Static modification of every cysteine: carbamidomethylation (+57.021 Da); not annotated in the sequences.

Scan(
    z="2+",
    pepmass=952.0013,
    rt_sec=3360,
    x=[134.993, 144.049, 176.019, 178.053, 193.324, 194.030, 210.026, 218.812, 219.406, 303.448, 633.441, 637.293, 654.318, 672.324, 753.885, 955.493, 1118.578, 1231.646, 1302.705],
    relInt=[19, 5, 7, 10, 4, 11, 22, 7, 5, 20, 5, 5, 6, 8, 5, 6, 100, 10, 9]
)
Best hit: AAASTAQAIPTAVLSNSSSR - uncertain
Observed mass: 1901.988 Da
Fragment matches: y6 (637.293), y11 (1118.578), y12 (1231.646), y13 (1302.705), b8 (672.324), b8-H2O (654.318)

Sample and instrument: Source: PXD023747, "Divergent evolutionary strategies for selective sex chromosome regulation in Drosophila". Source organism: Drosophila virilis. Conditions of this sample: treatment: FLAG pull-down of MSL2vir-FLAG; extract: anti-FLAG affinity purification, on-bead tryptic digest. The digest was prepared with trypsin. The spectra come from Q Exactive HF, and fragmentation was by HCD.